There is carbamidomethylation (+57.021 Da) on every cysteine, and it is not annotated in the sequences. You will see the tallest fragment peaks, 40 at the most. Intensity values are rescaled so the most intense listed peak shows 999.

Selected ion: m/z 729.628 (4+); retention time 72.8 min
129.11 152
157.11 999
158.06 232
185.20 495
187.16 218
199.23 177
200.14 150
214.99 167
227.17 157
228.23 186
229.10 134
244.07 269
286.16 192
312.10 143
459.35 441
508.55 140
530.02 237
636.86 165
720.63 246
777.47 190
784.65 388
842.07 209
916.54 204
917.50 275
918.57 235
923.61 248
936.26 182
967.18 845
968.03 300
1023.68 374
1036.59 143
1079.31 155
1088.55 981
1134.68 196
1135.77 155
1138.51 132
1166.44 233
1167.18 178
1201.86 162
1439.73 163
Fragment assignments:
777.47	y7
1134.68	y11
1439.73	y14
720.63	y14++
784.65	y15++
842.07	y16++
923.61	y17++
967.18	y18++
1023.68	y19++
1166.44	y22++
1201.86	y23++
185.20	b2
917.50	y9-H2O
1079.31	y20-H2O++
157.11	a2 or y1-H2O
1135.77	y11 isotope
Proposed peptide: AILTDAGVEISYDKPAHAQSAAAAEFLR
Estimated probability: 0.90
Mods: none
Chemical formula: C129H203N35O42
Calculated mass: 2914.4825 Da
Cleavages seen: 11 of 27
Residues the ladder does not order: A1-I2, L3-D5, G7-E9, P15-H17, A18-A21, A22-R28

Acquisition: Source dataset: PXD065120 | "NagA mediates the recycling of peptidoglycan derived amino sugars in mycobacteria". Sample species: Mycolicibacterium smegmatis. Sample conditions: material: whole cells; medium: Middlebrook 7H9; time: mid-exponential phase (OD600 0.8); genotype: nagA deletion mutant. Digestion enzyme: trypsin. Data were collected on Orbitrap Fusion. The fragment scans are low resolution (about ±0.5 m/z).